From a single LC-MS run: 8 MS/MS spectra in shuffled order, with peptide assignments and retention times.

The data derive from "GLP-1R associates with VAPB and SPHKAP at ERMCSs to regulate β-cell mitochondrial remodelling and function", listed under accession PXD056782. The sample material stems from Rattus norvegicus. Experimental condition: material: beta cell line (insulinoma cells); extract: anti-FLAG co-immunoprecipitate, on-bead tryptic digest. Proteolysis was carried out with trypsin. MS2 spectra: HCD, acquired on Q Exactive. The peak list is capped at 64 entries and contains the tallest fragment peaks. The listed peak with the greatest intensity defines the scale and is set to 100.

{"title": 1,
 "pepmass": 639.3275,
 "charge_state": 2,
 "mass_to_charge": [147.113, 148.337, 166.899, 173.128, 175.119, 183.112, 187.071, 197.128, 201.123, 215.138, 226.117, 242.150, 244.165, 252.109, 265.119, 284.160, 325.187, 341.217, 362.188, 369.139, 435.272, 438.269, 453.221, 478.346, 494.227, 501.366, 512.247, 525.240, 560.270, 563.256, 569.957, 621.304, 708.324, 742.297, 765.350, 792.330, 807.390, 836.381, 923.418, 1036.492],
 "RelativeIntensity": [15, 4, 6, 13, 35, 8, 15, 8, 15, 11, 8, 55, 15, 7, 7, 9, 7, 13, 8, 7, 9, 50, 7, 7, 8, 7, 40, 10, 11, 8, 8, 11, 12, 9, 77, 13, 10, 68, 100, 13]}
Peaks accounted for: 173.13 = int LS-CO | 175.12 = y_1 | 183.11 = int LS-H2O | 201.12 = int LS | 242.15 = b_3 | 621.30 = y_7 | 708.32 = y_8 | 765.35 = y_9 | 836.38 = y_10 | 923.42 = y_11 | 1036.49 = y_12
Peptide candidates:
1. AGLLSAGSSGSAGSR, probability 99%
Retention time: 49.1 min

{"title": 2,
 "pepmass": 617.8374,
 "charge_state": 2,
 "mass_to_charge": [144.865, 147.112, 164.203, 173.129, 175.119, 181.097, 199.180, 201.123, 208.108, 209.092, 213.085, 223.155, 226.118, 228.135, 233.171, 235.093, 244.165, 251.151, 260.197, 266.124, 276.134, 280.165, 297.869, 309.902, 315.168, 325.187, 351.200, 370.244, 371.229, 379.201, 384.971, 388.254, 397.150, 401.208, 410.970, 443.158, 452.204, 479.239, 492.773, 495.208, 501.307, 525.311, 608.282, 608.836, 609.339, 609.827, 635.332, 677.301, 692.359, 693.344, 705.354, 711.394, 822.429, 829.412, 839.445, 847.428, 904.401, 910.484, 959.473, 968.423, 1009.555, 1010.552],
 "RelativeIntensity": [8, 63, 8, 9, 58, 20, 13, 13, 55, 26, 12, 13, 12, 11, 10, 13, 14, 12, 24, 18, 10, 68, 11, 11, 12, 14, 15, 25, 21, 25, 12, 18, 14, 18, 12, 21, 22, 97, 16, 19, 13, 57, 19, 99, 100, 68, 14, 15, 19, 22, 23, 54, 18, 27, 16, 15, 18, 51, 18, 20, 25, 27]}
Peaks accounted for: 147.11 = y_1 | 208.11 = b_2-H2O | 209.09 = b_2-NH3 | 226.12 = b_2 | 260.20 = y_2 | 266.12 = int HQ | 325.19 = b_3 | 370.24 = y_3-H2O | 371.23 = y_3-NH3 | 379.20 = b_4-NH3 | 388.25 = y_3 | 452.20 = int QWH | 479.24 = b_8-H2O++ | 525.31 = y_4 | 608.84 = precursor-H2O++ | 609.34 = precursor-H2O++ 13C | 692.36 = b_6-H2O | 693.34 = b_6-NH3 | 711.39 = y_5 | 822.43 = y_6-NH3 | 829.41 = b_7-H2O | 839.45 = y_6 | 847.43 = b_7 | 910.48 = y_7 | 1009.56 = y_8 | 1010.55 = y_8 13C
Peptide candidates:
1. QPVAQWHQLK, probability 99%
Retention time: 47.6 min

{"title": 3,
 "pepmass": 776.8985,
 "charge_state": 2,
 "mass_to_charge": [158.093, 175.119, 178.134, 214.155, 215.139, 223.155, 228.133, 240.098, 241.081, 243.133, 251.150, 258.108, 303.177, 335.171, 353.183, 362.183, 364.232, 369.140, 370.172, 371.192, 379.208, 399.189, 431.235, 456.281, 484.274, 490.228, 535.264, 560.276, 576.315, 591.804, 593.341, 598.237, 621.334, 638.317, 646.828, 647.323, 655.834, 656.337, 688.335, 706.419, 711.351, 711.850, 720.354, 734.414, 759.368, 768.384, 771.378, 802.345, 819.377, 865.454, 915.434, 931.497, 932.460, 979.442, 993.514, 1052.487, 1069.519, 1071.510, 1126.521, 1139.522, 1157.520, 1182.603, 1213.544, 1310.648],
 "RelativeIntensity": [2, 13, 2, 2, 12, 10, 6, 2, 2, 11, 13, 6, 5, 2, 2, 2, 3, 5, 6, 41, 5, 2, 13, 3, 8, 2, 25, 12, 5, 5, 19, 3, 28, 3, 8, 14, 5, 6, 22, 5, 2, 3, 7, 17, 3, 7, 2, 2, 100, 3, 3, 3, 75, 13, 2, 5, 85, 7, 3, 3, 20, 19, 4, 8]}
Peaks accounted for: 158.09 = y_1-NH3 | 175.12 = y_1 | 215.14 = a_2 | 223.16 = int LH-CO | 240.10 = int EQ-H2O | 243.13 = b_2 | 251.15 = int LH | 258.11 = int EQ | 303.18 = y_2 | 353.18 = b_3-H2O | 364.23 = int LHI | 371.19 = b_3 | 379.21 = int QLH | 431.24 = y_3 | 456.28 = a_4 | 484.27 = b_4 | 535.26 = y_8++ | 560.28 = y_4 | 591.80 = y_9++ | 593.34 = a_5 | 621.33 = b_5 | 646.83 = y_10-H2O++ | 647.32 = y_10-NH3++ | 655.83 = y_10++ | 656.34 = y_10++ 13C | 688.34 = y_5 | 706.42 = a_6 | 711.35 = y_11-H2O++ | 711.85 = y_11-H2O++ 13C | 720.35 = y_11++ | 734.41 = b_6 | 768.38 = precursor-NH3++ | 802.35 = y_6-NH3 | 819.38 = y_6 | 865.45 = b_7 | 915.43 = y_7-NH3 | 932.46 = y_7 | 993.51 = b_8 | 1052.49 = y_8-NH3 | 1069.52 = y_8 | 1182.60 = y_9
Peptide candidates:
1. LEQLHIMQEQQR, probability 99%
Retention time: 55.1 min

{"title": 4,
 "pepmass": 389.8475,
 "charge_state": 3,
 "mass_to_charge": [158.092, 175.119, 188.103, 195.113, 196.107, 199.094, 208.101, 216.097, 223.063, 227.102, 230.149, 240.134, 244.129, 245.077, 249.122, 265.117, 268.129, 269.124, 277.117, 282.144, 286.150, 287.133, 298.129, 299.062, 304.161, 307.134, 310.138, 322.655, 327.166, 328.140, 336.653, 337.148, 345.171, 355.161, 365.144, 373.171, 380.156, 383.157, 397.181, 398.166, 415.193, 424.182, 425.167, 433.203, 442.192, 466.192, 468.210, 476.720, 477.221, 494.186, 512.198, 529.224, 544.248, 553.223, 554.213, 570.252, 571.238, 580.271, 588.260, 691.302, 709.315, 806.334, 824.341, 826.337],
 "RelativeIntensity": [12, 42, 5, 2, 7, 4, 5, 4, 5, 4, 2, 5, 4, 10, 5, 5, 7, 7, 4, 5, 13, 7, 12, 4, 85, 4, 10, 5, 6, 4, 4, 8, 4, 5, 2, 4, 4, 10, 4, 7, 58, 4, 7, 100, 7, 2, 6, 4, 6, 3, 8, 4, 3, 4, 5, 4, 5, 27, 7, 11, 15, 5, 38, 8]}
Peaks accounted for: 158.09 = y_1-NH3 | 175.12 = y_1 | 188.10 = a_2 | 208.10 = y_3-H2O++ | 216.10 = b_2 | 230.15 = int TK | 244.13 = int KD | 245.08 = int DE | 249.12 = int EF-CO | 277.12 = int EF | 286.15 = y_2-H2O | 287.13 = y_2-NH3 | 304.16 = y_2 | 327.17 = b_3-NH3 | 355.16 = y_5++ | 373.17 = int KDE | 415.19 = y_3-H2O | 433.20 = y_3 | 442.19 = b_4-NH3 | 468.21 = y_7-NH3++ | 476.72 = y_7++ | 570.25 = b_5-H2O | 571.24 = b_5-NH3 | 580.27 = y_4 | 588.26 = b_5 | 691.30 = y_5-H2O | 709.32 = y_5 | 806.33 = y_6-H2O | 824.34 = y_6
Peptide candidates:
1. NTKDEFEER, probability 99%
Retention time: 35.5 min

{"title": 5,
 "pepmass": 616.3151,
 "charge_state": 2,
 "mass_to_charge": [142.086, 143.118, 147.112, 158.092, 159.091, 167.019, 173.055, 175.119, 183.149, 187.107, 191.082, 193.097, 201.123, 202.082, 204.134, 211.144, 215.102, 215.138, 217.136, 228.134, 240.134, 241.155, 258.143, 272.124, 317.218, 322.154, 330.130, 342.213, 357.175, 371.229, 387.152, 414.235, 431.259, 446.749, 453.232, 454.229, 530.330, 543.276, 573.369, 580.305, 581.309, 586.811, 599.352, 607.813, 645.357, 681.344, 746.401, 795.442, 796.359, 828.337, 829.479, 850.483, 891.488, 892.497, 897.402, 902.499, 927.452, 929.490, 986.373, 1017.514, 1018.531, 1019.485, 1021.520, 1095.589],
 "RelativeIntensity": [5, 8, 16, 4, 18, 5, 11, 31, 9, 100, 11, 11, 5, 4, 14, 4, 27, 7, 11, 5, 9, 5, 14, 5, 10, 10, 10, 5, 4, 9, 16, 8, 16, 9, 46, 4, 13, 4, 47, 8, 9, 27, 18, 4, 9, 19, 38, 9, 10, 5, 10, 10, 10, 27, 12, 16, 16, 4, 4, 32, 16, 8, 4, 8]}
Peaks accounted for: 147.11 = y_1 | 187.11 = a_2 | 204.13 = y_2 | 215.10 = b_2 | 240.13 = int GVT-H2O | 258.14 = int GVT | 272.12 = int VDG | 317.22 = y_3 | 330.13 = b_3 | 387.15 = b_4 | 414.24 = y_4-NH3 | 431.26 = y_4 | 530.33 = y_5 | 645.36 = y_6 | 746.40 = y_7 | 897.40 = b_9-H2O | 902.50 = y_9 | 1017.51 = y_10
Peptide candidates:
1. DVDGVTDVNLGK, probability 99%
Retention time: 67.8 min

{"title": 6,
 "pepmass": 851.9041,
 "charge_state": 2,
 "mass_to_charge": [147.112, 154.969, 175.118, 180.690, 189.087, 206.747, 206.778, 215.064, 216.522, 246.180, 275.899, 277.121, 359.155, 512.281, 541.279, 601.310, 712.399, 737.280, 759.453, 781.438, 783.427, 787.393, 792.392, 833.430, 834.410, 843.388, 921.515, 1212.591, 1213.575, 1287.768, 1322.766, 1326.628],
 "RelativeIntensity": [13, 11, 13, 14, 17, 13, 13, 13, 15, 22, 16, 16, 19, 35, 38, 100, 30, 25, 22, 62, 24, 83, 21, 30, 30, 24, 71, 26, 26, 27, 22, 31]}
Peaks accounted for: 147.11 = y_1 | 189.09 = b_2 | 246.18 = y_2 | 359.16 = b_4-H2O | 512.28 = y_4 | 712.40 = y_6 | 783.43 = y_7 | 843.39 = precursor-NH3++ | 1212.59 = y_11 | 1326.63 = y_12
Peptide candidates:
1. TSTSNSNNNASLHEVK, probability 99%
Retention time: 33.8 min

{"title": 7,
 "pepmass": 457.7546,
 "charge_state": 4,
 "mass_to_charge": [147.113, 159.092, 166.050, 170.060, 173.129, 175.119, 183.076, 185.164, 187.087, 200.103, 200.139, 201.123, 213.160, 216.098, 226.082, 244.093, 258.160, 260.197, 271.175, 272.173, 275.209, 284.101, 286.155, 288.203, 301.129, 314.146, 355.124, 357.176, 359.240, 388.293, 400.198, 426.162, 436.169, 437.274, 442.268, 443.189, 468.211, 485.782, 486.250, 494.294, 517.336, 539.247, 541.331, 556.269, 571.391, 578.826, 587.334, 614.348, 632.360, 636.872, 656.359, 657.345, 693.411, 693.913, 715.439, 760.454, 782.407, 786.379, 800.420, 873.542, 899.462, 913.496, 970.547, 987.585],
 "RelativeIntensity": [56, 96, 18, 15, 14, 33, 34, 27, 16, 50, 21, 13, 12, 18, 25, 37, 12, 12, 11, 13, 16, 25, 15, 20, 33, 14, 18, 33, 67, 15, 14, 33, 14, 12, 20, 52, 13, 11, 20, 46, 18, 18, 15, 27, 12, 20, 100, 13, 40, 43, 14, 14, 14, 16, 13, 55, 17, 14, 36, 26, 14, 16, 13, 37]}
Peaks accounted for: 147.11 = y_1 | 159.09 = immonium W | 183.08 = b_2-NH3 | 185.16 = int LV-CO | 200.10 = b_2 | 213.16 = int LV | 216.10 = int NE-CO | 226.08 = int NE-H2O | 244.09 = int NE | 275.21 = y_2 | 286.16 = a_3 | 301.13 = int WN | 314.15 = b_3 | 357.18 = int NEL | 388.29 = y_3 | 400.20 = int VWN | 426.16 = b_4-NH3 | 437.27 = y_7++ | 443.19 = b_4 | 485.78 = y_8-NH3++ | 494.29 = y_8++ | 517.34 = y_4 | 539.25 = b_5-NH3 | 556.27 = b_5 | 578.83 = y_9-NH3++ | 587.33 = y_9++ | 614.35 = y_5-H2O | 632.36 = y_5 | 636.87 = y_10++ | 693.41 = y_11++ | 693.91 = y_11++ 13C | 760.45 = y_6 | 873.54 = y_7 | 970.55 = y_8-NH3 | 987.59 = y_8
Peptide candidates:
1. AQNELVWNIKDELKK, probability 99%
Retention time: 67.2 min

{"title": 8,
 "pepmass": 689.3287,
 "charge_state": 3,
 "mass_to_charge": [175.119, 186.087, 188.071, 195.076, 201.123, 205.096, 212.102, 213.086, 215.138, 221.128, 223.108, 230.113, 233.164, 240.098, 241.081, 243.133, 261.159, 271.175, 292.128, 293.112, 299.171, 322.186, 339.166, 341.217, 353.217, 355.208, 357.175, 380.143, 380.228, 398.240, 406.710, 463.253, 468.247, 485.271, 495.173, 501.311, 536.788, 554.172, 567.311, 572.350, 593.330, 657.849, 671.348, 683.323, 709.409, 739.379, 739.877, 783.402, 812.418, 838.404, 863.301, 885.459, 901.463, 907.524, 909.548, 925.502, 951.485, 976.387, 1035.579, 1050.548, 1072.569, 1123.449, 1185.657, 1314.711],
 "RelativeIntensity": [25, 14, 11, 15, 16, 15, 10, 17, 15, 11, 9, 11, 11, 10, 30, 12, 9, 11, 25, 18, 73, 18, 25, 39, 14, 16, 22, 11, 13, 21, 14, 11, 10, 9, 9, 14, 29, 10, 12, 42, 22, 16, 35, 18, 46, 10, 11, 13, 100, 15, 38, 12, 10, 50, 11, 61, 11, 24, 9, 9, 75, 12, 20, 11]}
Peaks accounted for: 175.12 = y_1 | 186.09 = int AN | 215.14 = int EI-CO | 230.11 = a_2 | 233.16 = int IF-CO | 240.10 = b_2-H2O | 241.08 = b_2-NH3 | 243.13 = int EI | 261.16 = int IF | 271.18 = y_2-NH3 | 293.11 = int YE | 355.21 = y_6++ | 380.14 = int SYE | 398.24 = int ANVI | 406.71 = y_7++ | 463.25 = y_8++ | 495.17 = int EDSY | 501.31 = y_4 | 536.79 = y_9++ | 572.35 = y_5 | 593.33 = y_10++ | 657.85 = y_11++ | 683.32 = precursor-H2O+++ | 709.41 = y_6 | 739.38 = y_12++ | 739.88 = y_12++ 13C | 812.42 = y_7 | 863.30 = b_7-H2O | 925.50 = y_8 | 976.39 = b_8-H2O | 1072.57 = y_9 | 1123.45 = b_9-H2O | 1185.66 = y_10
Peptide candidates:
1. QEEDSYEIFICHANVIR, probability 99%
Retention time: 87.0 min